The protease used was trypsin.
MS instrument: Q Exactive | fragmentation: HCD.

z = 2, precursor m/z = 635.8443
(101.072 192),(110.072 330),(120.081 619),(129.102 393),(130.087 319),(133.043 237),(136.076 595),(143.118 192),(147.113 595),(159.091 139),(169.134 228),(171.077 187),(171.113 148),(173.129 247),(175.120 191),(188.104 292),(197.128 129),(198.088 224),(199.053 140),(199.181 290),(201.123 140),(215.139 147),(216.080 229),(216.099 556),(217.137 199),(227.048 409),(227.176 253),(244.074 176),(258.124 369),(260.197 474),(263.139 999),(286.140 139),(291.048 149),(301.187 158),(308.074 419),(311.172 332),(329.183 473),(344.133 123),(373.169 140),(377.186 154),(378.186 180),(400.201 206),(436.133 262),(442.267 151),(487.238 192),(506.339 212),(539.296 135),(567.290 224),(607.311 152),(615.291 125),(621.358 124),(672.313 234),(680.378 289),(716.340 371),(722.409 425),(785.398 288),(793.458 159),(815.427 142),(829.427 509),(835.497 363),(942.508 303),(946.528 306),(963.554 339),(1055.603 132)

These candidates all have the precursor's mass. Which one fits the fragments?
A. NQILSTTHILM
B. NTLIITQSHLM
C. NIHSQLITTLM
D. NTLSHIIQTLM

It is B, NTLIITQSHLM. Match counts for b and y ions: 1 for A, 11 for B, 1 for C and 5 for D.

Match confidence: very strong, 99%
Fragment matches:
ion	m/z
immonium Q	101.072
immonium H	110.072
a2	188.104
b2-H2O	198.088
b2	216.099
y2	263.139
a3	301.187
b3-H2O	311.172
b3	329.183
y3	400.201
b4	442.267
y4	487.238
y5	615.291
y6	716.340
y7	829.427
y8	942.508
y9	1055.603